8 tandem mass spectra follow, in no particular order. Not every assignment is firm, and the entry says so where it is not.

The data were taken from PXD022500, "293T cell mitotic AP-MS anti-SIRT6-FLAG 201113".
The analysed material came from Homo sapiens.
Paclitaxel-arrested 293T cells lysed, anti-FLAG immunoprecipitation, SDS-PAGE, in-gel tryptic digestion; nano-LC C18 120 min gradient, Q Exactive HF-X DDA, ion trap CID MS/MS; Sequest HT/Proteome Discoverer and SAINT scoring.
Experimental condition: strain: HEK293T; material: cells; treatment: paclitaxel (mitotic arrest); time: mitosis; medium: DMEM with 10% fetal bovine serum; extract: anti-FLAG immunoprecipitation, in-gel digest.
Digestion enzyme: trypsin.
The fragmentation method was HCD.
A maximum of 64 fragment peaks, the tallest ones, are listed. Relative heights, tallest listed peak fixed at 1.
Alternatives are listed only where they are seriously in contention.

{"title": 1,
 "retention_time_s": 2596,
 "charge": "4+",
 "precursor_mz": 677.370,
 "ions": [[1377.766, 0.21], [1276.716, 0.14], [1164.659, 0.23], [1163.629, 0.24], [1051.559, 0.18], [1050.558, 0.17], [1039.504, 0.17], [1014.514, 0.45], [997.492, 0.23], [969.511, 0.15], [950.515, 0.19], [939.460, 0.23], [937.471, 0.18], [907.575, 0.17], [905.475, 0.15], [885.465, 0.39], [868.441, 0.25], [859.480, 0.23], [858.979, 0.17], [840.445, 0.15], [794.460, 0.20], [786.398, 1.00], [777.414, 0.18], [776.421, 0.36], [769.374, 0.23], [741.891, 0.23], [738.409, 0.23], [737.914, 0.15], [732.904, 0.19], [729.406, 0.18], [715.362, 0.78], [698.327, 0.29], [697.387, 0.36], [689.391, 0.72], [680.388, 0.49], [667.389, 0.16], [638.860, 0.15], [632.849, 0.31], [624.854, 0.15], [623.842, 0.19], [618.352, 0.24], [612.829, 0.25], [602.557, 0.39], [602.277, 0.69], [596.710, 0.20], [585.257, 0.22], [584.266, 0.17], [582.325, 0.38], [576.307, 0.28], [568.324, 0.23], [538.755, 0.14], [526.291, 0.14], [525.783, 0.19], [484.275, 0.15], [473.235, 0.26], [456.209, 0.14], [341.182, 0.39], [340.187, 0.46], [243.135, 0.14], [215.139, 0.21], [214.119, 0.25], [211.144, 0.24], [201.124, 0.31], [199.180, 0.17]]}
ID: VNVTHKEEIILTPIEVAIEDM(cam)QK - 50%; or VNVTHKEEIILTPIEVAIED(cam)MQK - 10%; or VNVTHKEEIILTPIEVAIE(cam)DMQK - 10%
Too few site-determining ions to place the modification firmly.
Labelled peaks under the best match: b2 214.119 | b8 937.471 | b9 1050.558 | b9(2+) 525.783 | b10 1163.629 | b10(2+) 582.325 | b11 1276.716 | b11(2+) 638.860 | b12 1377.766 | b12(2+) 689.391 | b13(2+) 737.914 | b14(2+) 794.460 | b15(2+) 858.979 | b18(3+) 667.389 | b12-H2O(2+) 680.388 | b13-NH3(2+) 729.406 | int PIE 340.187 | b15(2+)+i 859.480 | b9+i 1051.559

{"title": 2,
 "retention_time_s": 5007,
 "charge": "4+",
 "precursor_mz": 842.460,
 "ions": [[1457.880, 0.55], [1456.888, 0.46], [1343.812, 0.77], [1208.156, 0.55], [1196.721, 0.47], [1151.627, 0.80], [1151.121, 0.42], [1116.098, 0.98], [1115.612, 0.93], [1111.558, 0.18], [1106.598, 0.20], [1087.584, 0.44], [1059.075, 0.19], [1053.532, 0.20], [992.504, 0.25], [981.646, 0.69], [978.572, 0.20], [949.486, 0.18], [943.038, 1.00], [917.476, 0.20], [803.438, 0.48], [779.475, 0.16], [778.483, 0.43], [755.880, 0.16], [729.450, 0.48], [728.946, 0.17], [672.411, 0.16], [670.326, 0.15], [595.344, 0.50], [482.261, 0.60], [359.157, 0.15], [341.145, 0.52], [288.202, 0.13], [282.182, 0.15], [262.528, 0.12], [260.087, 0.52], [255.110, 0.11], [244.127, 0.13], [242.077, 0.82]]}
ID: DGSVPLAAEILAGGC(cam)AGGSQVIFTNPLE(me)IVKIR - 20%; or DGSVPLAAEILAGGC(cam)AGGSQVIFTNPLEIVK(me)IR - 15%
Too few site-determining ions to place the modification firmly.
Labelled peaks under the best match: y2 288.202 | y8 981.646 | y10 1196.721 | y11 1343.812 | y11(2+) 672.411 | y12 1456.888 | y12(2+) 728.946 | y13(2+) 778.483 | y17(2+) 943.038 | y18(2+) 978.572 | y21(2+) 1115.612 | y22(2+) 1151.121 | b3 260.087 | b4 359.157 | y21-H2O(2+) 1106.598 | b3-H2O 242.077 | b4-H2O 341.145 | int GSV 244.127 | int PLA 282.182 | int PLAAE 482.261 | int PLAAEI 595.344 | y22(2+)+i 1151.627 | y12+i 1457.880

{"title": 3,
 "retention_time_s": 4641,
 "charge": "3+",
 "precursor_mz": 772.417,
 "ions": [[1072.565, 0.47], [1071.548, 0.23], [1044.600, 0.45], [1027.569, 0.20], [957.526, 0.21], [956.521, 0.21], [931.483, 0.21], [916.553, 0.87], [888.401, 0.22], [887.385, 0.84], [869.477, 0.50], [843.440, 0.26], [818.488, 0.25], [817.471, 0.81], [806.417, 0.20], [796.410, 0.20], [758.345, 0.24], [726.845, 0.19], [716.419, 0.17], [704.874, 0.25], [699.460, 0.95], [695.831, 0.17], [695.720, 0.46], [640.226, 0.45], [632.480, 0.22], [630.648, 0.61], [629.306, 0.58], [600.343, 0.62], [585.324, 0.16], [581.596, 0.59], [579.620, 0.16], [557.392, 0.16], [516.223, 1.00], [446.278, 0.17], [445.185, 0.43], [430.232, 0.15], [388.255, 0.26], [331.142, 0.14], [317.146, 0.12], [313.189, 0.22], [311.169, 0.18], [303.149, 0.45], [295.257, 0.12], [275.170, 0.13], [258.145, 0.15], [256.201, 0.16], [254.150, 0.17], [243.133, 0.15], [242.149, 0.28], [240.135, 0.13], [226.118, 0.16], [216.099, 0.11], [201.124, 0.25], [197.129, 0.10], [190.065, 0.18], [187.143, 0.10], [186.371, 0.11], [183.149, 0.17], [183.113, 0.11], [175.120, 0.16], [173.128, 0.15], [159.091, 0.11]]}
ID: (cam)-C(cam)LNALEELGTLQVTSQILQK - 75%
Labelled peaks: y2 275.170 | y3 388.255 | y6 716.419 | y7 817.471 | y8 916.553 | y9 1044.600 | b2 331.142 | b3 445.185 | b4 516.223 | b5 629.306 | b6 758.345 | b7 887.385 | y2-NH3 258.145 | y9-NH3 1027.569 | a1 190.065 | a2 303.149 | int TSQ 317.146

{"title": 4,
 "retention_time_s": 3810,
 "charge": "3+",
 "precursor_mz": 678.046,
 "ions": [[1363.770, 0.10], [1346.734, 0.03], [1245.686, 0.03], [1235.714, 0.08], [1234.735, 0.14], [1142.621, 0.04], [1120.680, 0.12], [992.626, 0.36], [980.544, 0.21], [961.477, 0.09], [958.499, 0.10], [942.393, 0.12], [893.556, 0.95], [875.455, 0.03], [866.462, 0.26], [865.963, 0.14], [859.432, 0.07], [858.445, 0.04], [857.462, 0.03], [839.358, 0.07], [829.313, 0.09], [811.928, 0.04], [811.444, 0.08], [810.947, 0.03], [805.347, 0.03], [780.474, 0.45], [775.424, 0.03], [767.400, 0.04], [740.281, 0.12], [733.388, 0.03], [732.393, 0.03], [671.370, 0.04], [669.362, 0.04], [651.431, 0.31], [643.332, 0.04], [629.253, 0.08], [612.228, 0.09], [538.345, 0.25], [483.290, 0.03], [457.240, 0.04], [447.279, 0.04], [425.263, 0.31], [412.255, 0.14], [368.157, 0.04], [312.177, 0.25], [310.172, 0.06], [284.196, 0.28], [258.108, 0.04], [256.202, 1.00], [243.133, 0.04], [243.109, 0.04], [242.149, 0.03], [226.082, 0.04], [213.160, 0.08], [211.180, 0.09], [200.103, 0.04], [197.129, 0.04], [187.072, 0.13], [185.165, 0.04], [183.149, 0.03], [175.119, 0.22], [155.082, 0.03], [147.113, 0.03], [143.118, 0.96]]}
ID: (cam)-LLQAGEENQVLELLIHR - 70%
Labelled peaks: y1 175.119 | y2 312.177 | y3 425.263 | y4 538.345 | y5 651.431 | y6 780.474 | y7 893.556 | y7(2+) 447.279 | y8 992.626 | y9 1120.680 | y10 1234.735 | y11 1363.770 | y13(2+) 775.424 | y14(2+) 810.947 | b2 284.196 | b3 412.255 | b4 483.290 | b6 669.362 | y11-NH3 1346.734 | y15-H2O(2+) 865.963 | y15-NH3(2+) 866.462 | a1 143.118 | a2 256.202 | int VL-CO 185.165 | int GE 187.072 | int QA 200.103 | int VL 213.160 | int LQ 242.149 | int NQ 243.109 | int LE 243.133 | int AGE 258.108

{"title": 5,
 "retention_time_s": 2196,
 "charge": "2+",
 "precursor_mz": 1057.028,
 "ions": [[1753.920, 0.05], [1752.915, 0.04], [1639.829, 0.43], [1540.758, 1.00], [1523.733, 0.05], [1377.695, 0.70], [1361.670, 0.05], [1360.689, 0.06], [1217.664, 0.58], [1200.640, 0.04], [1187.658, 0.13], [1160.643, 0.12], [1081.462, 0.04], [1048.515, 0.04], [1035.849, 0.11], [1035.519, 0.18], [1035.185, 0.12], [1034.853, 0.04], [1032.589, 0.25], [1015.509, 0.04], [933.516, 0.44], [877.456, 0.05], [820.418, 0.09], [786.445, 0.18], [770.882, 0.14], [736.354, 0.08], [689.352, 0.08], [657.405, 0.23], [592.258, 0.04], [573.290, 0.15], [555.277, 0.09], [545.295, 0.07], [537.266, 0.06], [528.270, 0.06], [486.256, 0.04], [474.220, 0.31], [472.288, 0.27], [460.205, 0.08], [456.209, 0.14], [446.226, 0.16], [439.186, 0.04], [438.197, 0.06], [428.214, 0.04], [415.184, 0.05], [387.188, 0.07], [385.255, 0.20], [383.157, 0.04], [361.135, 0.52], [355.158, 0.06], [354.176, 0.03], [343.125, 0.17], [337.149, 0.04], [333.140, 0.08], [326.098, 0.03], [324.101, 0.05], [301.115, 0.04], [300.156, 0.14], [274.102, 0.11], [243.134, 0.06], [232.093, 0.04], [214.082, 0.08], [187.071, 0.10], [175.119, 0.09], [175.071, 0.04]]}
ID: SSGEIVYC(cam)GQVFEK(cam)SPLR - 90%
Calculated mass: 2112.0310 Da
Protein: Large ribosomal subunit protein eL20 (RPL18A, Q02543)
Labelled peaks: y1 175.119 | y3 385.255 | y4 472.288 | y5 657.405 | y6 786.445 | y7 933.516 | y8 1032.589 | y9 1160.643 | y10 1217.664 | y11 1377.695 | y11(2+) 689.352 | y12 1540.758 | y12(2+) 770.882 | y13 1639.829 | y13(2+) 820.418 | y14 1752.915 | b2 175.071 | b3 232.093 | b4 361.135 | b5 474.220 | b6 573.290 | b7 736.354 | b10 1081.462 | y10-NH3 1200.640 | y12-NH3 1523.733 | b3-H2O 214.082 | b4-H2O 343.125 | b5-H2O 456.209 | b6-H2O 555.277 | a4 333.140 | a5 446.226 | a6 545.295 | precursor-NH3(2+) 1048.515 | int GE 187.071 | int EI 243.134 | int SGE 274.102 | int GEI 300.156 | int YC(cam) 324.101 | int SGEI 387.188 | y14+i 1753.920

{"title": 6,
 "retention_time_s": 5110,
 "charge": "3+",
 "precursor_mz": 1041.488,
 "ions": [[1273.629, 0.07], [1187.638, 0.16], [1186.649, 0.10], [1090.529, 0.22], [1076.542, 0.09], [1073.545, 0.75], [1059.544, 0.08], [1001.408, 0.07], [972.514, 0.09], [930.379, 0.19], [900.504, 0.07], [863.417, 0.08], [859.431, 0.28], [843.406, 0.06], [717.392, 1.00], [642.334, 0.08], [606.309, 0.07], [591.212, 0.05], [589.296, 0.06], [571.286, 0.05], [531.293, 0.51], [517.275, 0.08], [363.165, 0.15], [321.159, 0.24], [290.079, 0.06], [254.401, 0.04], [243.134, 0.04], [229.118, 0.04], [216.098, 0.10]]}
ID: TQDQDENVALEAC(cam)EFWLTLAEQPIC(pam)K - 40%
Labelled peaks: y2 321.159 | y4 531.293 | y7 859.431 | y8 972.514 | y9 1073.545 | y10 1186.649 | b8 930.379 | b9 1001.408 | y5-NH3 642.334 | int LE 243.134 | int C(cam)E 290.079

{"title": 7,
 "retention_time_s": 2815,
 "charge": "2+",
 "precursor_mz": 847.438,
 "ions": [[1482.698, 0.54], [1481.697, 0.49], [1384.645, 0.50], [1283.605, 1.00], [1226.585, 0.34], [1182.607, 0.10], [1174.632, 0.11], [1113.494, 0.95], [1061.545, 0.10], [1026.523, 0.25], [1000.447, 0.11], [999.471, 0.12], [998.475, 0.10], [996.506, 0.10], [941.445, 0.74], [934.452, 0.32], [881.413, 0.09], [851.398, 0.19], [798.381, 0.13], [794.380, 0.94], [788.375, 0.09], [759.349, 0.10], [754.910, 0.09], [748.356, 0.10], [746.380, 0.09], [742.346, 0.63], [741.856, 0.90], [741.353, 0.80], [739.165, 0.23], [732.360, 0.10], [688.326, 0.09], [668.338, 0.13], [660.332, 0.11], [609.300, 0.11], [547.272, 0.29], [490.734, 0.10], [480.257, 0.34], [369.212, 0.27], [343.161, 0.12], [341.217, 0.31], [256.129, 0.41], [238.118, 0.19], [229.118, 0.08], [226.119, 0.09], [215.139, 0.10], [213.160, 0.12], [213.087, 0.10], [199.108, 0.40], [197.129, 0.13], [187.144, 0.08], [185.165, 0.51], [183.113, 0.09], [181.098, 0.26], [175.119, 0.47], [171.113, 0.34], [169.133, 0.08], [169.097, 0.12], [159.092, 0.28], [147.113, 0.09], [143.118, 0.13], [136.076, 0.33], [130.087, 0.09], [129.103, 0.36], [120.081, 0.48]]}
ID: LVPTGLD(cam)FGQEGFTR - 40%
Labelled peaks: y1 175.119 | y4 480.257 | y5 609.300 | y7 794.380 | y8 941.445 | y9 1113.494 | y10 1226.585 | y11 1283.605 | y12 1384.645 | y13 1481.697 | y13(2+) 741.353 | b2 213.160 | a2 185.165 | int GL-CO 143.118 | int VP-CO 169.133 | int GL 171.113 | int PT-H2O 181.098 | int VP 197.129 | int PT 199.108 | int PTG-H2O 238.118 | int PTG 256.129 | int GLD(cam) 343.161 | int PTGL 369.212 | int PTGLD(cam)F 688.326 | immonium F 120.081 | y13(2+)+i 741.856 | y13+i 1482.698

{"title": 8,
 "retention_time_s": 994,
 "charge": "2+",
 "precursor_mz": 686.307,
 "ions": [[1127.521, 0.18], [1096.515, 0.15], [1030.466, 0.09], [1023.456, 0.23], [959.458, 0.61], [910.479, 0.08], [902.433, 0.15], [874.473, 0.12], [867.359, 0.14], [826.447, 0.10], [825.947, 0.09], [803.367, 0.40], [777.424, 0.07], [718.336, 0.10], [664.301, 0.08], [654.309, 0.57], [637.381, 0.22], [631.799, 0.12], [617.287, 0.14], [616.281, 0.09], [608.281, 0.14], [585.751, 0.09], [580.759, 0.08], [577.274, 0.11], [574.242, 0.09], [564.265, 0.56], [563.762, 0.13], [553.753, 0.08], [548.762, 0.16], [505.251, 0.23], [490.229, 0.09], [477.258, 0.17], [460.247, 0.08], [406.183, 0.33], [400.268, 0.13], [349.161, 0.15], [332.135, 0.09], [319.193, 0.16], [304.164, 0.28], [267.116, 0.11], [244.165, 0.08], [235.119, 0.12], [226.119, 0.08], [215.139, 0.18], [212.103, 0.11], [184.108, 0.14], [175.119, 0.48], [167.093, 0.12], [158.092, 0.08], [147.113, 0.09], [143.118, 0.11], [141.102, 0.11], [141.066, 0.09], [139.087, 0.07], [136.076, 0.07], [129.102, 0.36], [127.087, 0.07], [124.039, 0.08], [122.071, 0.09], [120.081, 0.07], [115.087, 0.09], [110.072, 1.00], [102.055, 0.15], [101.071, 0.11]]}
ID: (cam)-GPHGVWTM(ox)EER - 60%
Labelled peaks: y1 175.119 | y2 304.164 | y6 867.359 | y8 1023.456 | y9(2+) 580.759 | b2 212.103 | b3 349.161 | b4 406.183 | b5 505.251 | y1-NH3 158.092 | y5-CH4SO 617.287 | y6-CH4SO 803.367 | y7-CH4SO 902.433 | y8-CH4SO 959.458 | y9-CH4SO 1096.515 | y9-CH4SO(2+) 548.762 | a2 184.108 | a5 477.258 | precursor-CH4SO(2+) 654.309 | immonium E 102.055 | immonium H 110.072